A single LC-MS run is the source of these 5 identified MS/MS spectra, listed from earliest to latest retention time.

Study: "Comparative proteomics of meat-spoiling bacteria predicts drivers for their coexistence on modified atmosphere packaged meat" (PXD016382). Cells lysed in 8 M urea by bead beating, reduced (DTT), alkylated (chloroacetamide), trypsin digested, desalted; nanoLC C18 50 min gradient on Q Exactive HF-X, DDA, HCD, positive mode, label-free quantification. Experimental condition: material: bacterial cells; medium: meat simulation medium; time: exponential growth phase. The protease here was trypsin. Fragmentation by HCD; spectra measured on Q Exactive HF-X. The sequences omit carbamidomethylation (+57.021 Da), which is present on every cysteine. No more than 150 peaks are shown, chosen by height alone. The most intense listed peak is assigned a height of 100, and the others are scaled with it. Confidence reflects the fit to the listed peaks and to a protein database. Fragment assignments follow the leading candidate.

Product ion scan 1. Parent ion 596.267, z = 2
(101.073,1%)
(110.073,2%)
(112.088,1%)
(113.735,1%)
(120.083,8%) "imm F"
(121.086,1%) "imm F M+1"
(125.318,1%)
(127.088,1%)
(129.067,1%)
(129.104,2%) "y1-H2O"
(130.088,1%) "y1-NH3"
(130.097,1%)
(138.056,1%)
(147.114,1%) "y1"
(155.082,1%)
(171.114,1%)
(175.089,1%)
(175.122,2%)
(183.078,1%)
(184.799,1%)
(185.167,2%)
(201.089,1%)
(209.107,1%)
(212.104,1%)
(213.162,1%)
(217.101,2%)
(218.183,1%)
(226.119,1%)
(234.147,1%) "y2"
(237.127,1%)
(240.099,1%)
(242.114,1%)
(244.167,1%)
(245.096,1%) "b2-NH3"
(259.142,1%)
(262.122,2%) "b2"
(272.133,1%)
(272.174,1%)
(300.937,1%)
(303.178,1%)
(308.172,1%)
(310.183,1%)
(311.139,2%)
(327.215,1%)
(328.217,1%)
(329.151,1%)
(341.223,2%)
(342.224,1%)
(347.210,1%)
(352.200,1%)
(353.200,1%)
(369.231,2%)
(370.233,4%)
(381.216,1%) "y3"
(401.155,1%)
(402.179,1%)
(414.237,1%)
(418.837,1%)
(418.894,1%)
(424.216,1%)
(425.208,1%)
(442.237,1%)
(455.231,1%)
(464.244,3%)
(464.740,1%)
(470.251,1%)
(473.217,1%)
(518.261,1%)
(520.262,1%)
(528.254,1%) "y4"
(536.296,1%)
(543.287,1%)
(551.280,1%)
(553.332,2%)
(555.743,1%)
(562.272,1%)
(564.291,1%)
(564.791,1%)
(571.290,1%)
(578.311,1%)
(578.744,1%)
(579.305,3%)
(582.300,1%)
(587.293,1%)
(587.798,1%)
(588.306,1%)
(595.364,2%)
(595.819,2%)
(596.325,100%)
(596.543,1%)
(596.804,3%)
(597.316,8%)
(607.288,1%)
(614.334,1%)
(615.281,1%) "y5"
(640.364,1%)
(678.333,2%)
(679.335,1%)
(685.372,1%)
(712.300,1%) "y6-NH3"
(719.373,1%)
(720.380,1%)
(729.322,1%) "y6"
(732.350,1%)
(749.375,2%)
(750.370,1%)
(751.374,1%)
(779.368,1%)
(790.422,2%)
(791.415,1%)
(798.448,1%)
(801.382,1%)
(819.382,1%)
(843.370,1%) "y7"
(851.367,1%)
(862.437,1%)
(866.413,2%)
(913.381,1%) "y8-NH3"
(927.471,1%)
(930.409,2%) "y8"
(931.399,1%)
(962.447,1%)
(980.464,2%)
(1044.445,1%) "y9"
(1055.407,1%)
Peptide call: FNSNNSM[+15.9949]FSK (confident)
Modified residues: oxidation on M7
Elemental formula: C50H74N14O18S
Calculated monoisotopic mass: 1190.5026 Da
Intensity explained: 10%
Bonds covered: 9 of 9

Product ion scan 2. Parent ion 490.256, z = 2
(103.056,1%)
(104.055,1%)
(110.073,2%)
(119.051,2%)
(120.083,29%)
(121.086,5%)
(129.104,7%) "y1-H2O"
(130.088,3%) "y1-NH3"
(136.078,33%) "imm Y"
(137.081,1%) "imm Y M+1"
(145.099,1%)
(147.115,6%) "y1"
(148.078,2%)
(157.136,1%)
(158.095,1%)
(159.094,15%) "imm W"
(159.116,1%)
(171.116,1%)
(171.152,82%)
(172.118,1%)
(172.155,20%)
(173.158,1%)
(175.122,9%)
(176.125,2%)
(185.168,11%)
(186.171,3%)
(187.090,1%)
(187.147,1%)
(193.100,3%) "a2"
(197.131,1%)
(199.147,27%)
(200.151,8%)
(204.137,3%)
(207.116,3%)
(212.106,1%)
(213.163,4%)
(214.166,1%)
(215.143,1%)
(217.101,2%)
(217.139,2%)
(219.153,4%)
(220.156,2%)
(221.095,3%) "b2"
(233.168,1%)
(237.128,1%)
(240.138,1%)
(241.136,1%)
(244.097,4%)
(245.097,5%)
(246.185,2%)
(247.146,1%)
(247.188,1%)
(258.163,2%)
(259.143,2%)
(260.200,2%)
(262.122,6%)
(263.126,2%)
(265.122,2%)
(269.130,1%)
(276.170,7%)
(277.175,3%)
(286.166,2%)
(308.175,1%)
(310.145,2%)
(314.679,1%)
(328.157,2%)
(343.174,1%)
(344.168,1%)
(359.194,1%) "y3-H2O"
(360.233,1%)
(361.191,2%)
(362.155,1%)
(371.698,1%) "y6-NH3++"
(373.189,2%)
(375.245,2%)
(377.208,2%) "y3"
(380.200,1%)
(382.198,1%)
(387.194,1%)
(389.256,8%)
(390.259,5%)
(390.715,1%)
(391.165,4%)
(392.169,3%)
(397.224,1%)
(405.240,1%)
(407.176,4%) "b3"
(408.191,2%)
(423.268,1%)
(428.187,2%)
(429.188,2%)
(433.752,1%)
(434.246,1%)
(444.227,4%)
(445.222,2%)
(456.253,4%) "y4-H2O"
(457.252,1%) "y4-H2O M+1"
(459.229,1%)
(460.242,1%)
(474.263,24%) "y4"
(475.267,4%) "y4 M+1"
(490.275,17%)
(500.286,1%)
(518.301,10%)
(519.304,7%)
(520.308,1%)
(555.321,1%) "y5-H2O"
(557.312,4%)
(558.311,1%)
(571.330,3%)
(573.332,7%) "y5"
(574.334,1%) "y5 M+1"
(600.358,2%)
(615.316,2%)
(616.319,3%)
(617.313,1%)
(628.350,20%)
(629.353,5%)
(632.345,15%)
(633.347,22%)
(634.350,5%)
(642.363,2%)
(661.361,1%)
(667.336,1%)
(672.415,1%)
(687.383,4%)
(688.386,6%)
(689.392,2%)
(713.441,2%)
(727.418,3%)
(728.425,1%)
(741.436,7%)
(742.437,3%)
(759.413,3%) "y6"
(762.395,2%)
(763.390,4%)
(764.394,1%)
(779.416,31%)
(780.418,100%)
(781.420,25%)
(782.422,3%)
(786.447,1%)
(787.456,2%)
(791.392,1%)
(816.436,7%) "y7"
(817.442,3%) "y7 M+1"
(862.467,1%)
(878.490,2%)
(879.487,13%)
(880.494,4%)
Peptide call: YGWVPTEK (confident)
Modified residues: none
Elemental formula: C47H66N10O13
Calculated monoisotopic mass: 978.4811 Da
Intensity explained: 16%
Bonds covered: 6 of 7
Probably co-isolated: VVFNEITR/2 at m/z 489.28, with y1 175.122, b2 199.147, y2 276.170, y3 389.256, y4 518.301, y5 632.345, y6 779.416, y7 878.490

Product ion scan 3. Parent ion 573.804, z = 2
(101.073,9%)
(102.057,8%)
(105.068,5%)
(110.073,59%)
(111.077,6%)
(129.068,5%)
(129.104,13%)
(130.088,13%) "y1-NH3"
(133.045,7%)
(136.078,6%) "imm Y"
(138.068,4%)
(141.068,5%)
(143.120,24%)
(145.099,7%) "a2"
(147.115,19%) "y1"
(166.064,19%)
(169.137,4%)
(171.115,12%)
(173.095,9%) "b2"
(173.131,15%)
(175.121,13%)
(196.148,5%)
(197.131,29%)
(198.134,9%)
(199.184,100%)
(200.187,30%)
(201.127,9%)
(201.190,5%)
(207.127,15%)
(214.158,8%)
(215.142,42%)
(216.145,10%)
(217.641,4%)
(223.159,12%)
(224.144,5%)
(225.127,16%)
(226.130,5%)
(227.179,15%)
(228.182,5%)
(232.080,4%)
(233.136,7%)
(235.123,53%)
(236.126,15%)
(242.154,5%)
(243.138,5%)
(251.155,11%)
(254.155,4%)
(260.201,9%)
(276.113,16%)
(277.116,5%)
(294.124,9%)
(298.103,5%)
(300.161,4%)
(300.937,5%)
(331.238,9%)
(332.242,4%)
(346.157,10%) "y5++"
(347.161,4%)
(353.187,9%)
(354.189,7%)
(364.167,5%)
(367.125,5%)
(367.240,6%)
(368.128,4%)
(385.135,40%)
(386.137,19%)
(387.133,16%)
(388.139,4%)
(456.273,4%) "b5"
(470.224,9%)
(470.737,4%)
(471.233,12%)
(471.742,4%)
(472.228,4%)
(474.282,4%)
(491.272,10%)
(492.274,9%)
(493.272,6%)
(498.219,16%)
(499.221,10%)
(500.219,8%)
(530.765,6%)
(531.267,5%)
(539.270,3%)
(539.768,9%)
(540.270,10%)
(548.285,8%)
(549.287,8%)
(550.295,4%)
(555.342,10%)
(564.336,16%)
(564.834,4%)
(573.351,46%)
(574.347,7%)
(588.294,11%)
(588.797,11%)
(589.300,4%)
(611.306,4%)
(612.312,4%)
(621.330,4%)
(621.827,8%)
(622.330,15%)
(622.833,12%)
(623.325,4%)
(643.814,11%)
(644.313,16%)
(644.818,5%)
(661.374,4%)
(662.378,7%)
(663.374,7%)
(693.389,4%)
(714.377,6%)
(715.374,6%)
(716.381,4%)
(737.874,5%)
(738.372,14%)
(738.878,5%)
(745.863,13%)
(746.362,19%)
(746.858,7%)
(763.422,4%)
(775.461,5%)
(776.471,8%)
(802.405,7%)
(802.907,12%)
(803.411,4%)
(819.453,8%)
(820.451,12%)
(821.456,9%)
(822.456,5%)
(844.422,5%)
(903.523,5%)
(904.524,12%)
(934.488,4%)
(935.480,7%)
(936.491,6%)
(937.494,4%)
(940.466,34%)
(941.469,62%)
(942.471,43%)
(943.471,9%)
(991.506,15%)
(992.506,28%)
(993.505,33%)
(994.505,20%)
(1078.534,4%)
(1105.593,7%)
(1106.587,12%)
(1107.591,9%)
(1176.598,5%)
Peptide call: TALGIYYAM[+15.9949]K (probable)
Modified residues: oxidation on M9
Elemental formula: C53H83N11O15S
Calculated monoisotopic mass: 1145.5791 Da
Intensity explained: 4%
Bonds covered: 3 of 9

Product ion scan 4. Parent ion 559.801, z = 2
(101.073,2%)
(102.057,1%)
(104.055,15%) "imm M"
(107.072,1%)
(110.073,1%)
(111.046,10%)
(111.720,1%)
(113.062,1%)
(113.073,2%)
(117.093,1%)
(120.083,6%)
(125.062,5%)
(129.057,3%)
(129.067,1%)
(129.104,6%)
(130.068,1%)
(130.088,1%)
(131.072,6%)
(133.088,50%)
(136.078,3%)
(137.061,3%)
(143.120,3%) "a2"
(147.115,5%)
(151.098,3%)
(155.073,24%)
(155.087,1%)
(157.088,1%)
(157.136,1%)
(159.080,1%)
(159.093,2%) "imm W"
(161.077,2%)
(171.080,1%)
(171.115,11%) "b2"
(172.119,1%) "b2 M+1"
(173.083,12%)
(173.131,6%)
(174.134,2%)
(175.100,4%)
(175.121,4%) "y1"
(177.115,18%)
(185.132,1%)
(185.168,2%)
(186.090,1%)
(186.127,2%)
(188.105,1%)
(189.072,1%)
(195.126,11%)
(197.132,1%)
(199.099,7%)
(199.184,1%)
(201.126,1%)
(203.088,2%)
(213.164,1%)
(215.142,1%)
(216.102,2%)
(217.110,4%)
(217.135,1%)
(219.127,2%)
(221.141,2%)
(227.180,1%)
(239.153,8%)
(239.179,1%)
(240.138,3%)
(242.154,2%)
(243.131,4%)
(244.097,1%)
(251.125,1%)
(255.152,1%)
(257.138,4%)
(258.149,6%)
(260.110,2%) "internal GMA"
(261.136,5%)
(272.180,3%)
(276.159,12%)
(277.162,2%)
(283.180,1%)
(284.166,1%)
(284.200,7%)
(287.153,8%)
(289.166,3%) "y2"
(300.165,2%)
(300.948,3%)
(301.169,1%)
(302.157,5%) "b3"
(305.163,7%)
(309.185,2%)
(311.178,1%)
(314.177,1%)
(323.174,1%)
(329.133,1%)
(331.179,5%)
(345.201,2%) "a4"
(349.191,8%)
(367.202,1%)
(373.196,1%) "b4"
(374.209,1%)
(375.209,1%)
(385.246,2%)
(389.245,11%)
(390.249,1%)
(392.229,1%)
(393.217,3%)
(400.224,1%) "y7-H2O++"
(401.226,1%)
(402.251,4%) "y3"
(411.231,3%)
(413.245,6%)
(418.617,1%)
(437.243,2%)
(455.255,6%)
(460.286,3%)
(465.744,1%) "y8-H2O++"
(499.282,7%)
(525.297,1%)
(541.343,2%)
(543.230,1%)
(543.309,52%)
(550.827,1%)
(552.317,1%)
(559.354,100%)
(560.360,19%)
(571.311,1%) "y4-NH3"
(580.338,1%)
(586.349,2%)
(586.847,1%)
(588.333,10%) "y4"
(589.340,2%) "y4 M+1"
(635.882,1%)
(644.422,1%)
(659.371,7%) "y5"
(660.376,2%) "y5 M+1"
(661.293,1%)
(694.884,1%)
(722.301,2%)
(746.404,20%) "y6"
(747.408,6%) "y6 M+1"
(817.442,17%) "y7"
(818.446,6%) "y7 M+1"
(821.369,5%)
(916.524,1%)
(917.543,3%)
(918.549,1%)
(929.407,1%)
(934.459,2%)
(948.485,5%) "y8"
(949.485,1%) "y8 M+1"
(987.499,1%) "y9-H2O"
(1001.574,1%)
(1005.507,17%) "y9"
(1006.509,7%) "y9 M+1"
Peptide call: IGMASAWINR (confident)
Modified residues: none
Elemental formula: C49H79N15O13S
Calculated monoisotopic mass: 1117.5702 Da
Intensity explained: 21%
Bonds covered: 9 of 9

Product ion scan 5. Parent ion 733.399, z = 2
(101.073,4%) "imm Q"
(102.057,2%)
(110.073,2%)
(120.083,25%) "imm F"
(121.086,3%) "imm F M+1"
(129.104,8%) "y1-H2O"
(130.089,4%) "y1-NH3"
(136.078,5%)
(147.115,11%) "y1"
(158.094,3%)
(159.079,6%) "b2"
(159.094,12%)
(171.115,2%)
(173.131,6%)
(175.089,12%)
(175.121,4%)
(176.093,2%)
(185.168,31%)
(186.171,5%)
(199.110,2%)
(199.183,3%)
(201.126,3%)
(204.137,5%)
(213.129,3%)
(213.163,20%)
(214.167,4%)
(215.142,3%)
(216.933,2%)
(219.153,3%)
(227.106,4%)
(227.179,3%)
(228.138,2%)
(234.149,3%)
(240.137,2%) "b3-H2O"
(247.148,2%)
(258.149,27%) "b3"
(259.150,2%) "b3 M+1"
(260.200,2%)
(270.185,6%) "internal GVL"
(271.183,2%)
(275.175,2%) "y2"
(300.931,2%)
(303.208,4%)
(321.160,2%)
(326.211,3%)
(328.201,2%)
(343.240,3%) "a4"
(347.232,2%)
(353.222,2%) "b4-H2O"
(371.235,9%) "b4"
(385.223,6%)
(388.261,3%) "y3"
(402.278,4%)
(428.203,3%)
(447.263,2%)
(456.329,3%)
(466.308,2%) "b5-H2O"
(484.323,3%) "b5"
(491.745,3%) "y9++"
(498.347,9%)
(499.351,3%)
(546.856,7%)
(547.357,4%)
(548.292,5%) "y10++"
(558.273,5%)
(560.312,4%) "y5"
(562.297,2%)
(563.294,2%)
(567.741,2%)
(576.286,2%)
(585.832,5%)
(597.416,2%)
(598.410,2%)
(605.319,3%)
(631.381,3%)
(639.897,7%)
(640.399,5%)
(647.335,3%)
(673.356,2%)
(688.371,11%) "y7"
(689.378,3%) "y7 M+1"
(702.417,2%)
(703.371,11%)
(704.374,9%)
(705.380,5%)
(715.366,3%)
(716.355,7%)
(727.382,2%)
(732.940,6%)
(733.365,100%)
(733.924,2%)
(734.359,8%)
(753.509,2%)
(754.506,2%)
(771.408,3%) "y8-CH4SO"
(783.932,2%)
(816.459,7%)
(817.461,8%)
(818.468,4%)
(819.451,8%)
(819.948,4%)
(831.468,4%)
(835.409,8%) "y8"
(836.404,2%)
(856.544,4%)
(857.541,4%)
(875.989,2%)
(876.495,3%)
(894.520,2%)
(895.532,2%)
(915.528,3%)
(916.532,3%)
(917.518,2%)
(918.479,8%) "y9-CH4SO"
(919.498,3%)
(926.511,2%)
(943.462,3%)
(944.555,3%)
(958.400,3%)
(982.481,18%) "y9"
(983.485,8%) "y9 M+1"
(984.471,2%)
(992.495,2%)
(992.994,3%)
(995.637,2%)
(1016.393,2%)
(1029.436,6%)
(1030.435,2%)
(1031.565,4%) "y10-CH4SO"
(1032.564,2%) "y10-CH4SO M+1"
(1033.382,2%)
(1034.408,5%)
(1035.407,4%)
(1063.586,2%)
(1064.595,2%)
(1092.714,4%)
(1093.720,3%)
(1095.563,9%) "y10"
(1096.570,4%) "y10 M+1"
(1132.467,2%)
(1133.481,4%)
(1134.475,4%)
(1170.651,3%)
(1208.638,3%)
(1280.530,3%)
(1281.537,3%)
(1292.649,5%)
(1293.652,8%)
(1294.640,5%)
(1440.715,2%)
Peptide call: TGVLLFM[+15.9949]GAGDIQK (confident)
Modified residues: oxidation on M7
Elemental formula: C65H108N16O20S
Calculated monoisotopic mass: 1464.7647 Da
Intensity explained: 26%
Bonds covered: 10 of 13
Probably co-isolated: EEMERDENVFVLGEDVGVK/3 at m/z 732.02, with y3 303.208, y4 402.278, y7 703.371, y8 816.459, y9 915.528, b9 1132.467